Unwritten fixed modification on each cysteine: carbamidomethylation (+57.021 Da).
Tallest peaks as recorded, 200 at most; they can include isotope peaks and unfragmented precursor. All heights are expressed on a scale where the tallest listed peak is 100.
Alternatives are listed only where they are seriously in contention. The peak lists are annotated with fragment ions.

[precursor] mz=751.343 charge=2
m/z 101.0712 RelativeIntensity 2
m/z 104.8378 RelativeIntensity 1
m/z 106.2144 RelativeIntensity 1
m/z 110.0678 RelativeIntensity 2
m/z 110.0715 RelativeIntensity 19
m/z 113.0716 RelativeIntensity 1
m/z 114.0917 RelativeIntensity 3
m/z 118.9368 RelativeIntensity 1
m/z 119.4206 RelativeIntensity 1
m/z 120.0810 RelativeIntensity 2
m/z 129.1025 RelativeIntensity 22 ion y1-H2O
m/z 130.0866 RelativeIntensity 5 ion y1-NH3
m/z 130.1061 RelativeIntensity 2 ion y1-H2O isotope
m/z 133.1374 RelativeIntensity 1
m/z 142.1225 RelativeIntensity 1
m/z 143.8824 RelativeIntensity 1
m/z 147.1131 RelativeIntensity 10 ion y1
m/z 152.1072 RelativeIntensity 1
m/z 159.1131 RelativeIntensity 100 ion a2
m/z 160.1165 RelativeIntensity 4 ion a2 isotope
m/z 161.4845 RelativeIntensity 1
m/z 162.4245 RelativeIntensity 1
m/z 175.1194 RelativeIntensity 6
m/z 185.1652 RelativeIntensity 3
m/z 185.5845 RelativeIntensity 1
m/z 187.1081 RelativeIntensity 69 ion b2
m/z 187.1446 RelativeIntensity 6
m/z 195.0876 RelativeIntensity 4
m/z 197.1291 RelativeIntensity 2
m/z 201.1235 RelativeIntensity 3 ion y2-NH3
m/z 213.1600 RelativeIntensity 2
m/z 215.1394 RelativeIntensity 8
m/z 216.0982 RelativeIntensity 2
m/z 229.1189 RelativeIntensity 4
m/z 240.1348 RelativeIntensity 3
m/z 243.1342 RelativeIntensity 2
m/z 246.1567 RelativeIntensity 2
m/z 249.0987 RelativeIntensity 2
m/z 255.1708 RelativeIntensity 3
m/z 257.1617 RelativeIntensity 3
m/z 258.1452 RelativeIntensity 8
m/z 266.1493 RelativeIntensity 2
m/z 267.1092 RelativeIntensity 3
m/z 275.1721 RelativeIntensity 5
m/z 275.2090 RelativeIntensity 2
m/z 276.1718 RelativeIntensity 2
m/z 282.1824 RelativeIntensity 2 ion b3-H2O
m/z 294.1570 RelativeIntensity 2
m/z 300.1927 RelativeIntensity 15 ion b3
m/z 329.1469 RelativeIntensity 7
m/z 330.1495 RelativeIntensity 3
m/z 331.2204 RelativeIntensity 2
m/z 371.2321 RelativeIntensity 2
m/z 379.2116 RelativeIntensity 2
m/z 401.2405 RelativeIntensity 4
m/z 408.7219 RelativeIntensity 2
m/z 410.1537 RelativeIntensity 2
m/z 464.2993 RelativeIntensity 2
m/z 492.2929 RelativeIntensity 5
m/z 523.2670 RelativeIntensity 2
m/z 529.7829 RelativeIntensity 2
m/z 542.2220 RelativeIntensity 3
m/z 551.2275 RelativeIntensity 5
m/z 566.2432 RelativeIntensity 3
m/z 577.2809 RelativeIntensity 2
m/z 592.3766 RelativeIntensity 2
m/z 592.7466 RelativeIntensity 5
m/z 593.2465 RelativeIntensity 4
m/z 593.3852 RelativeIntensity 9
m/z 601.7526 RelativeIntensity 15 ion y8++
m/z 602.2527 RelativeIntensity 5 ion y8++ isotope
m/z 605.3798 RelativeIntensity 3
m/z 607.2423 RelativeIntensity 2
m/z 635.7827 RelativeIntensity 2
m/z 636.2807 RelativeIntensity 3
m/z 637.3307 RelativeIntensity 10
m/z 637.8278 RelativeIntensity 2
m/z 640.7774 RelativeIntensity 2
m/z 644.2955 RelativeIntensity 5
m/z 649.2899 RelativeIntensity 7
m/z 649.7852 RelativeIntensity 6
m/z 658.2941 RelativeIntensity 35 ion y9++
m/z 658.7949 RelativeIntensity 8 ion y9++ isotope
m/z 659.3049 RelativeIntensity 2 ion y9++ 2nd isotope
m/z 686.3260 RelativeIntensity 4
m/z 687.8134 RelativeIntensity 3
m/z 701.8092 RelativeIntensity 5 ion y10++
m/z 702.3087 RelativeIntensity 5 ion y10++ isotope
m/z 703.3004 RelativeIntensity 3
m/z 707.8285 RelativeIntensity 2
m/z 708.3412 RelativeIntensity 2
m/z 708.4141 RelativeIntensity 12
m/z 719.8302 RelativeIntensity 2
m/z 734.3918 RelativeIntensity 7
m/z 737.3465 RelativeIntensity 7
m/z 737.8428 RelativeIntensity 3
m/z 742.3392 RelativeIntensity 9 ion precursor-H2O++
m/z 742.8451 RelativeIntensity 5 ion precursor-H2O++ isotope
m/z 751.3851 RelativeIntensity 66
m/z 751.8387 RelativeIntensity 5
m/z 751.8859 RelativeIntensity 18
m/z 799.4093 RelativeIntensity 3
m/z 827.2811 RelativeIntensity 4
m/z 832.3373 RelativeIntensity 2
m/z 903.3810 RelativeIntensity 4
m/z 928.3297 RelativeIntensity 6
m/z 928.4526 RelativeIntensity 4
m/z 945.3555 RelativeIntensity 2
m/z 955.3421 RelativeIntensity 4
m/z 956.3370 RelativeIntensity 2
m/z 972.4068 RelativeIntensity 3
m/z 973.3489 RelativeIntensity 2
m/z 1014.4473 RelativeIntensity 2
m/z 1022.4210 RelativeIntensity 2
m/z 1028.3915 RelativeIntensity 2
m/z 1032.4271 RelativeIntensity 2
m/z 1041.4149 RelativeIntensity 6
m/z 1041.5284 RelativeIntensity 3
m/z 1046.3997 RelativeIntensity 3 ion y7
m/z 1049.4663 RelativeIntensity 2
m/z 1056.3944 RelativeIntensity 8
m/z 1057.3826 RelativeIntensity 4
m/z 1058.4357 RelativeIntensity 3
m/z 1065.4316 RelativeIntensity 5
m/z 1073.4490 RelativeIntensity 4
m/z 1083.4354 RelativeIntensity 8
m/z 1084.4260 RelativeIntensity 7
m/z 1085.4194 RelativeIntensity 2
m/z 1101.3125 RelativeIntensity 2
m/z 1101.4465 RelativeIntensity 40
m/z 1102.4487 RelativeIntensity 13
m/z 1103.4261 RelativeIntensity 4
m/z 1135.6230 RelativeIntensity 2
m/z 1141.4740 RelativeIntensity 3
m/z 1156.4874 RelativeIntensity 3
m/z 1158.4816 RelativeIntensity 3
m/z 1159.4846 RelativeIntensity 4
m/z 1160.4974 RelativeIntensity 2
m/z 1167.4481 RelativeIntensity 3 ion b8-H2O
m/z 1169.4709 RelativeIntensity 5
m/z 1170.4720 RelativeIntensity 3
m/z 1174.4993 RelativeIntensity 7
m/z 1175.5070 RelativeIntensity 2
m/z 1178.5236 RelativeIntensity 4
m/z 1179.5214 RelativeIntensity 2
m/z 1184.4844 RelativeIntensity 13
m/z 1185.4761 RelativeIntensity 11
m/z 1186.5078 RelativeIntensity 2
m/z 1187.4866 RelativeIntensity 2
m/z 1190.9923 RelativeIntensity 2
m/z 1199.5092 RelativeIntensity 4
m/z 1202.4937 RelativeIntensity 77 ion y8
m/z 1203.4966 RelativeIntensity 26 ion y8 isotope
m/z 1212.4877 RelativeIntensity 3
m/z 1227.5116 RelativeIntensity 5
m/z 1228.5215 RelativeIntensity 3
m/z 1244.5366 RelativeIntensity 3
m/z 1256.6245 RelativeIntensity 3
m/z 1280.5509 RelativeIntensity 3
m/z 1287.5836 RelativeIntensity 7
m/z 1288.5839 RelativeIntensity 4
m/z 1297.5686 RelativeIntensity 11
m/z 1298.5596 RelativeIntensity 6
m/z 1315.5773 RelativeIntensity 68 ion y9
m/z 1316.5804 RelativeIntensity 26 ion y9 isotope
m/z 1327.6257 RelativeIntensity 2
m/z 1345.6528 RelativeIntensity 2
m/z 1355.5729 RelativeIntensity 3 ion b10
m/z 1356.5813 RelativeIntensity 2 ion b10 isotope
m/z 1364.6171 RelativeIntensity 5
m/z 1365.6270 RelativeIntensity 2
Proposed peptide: VSLRY(ph)KN(deam)Y(ph)VAK
Match probability: 90%
Other contenders: none
Chemical formula: C62H102N16O23P2; Matched intensity: 45%; Backbone bonds with an ion: 5 of 10; Neutral mass: 1500.671 Da; Stretches of unproven order: Y5-A10

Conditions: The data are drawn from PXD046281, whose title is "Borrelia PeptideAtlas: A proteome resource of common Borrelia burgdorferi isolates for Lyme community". Species: Borreliella burgdorferi. Experimental condition: run type: fraction series; strain: B31-5A4; extract: total proteome, high pH reversed-phase fractionation; fraction: fraction 10.